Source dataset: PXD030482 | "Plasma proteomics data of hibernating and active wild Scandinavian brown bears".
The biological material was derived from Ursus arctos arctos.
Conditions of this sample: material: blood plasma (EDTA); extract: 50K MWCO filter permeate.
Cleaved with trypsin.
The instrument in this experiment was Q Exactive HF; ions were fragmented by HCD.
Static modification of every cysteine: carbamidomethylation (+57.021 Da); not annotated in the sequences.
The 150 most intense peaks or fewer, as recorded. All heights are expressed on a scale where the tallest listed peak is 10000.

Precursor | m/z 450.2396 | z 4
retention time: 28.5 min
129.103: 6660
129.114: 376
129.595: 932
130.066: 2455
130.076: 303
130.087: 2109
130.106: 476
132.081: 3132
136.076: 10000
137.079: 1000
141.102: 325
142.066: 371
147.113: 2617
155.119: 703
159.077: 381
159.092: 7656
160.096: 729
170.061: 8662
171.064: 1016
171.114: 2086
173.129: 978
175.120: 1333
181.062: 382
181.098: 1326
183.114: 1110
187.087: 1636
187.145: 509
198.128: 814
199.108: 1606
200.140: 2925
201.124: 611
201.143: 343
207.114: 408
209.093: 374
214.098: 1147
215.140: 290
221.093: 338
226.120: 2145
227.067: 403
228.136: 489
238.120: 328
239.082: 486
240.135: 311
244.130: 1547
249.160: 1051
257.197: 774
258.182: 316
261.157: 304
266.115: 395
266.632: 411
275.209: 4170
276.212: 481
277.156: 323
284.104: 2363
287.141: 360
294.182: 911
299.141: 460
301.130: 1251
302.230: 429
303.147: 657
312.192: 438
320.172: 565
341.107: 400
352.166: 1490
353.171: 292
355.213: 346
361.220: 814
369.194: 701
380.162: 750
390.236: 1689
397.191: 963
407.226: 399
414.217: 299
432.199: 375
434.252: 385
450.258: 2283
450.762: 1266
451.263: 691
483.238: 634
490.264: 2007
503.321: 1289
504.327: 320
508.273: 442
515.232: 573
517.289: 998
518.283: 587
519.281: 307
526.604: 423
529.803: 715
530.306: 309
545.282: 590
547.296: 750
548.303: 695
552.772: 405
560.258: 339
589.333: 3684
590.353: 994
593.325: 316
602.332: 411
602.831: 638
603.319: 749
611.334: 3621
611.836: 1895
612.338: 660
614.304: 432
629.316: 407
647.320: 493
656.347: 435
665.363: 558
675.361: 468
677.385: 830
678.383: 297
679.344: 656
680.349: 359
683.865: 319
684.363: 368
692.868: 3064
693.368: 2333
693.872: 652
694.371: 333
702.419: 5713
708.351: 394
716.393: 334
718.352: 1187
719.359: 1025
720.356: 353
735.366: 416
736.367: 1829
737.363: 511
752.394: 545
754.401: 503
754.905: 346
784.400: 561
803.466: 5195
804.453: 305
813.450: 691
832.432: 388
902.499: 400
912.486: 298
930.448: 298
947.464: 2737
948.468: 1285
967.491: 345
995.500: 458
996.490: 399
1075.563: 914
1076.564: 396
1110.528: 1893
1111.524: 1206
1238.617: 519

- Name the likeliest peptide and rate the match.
  1. WNLYYRPQSSLDKK	secure, 99%

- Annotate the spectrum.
  136.076 is Imm-Y | 159.092 is Imm-W | 129.103 is y1-H2O | 275.209 is y2 | 611.334 is y10^2 | 692.868 is y11^2 | 147.113 is y1 | 284.104 is b2-NH3 | 693.368 is y11^2+i | 130.087 is y1-NH3 | 611.836 is y10^2+i | 390.236 is y3 | 503.321 is y4 | 301.130 is b2 | 137.079 is Imm-Y+i | 590.353 is y5 | 397.191 is b3-NH3 | 129.595 is y2-NH3^2 | 677.385 is y6 | 257.197 is y2-H2O | 160.096 is Imm-W+i | 529.803 is y9^2 | 612.338 is y10^2+2i | 693.872 is y11^2+2i | 483.238 is internal-YYR | 545.282 is internal-YRPQ | 276.212 is y2+i | 602.332 is y10-H2O^2 | 552.772 is b8-NH3^2 | 902.499 is y8 | 129.114 is Imm-R | 684.363 is y11-H2O^2+i | 560.258 is b4-NH3 | 694.371 is y11^2+3i | 504.327 is y4+i | 683.865 is y11-H2O^2 | 258.182 is y2-NH3 | 530.306 is y9^2+i | 414.217 is b3 | 678.383 is y6+i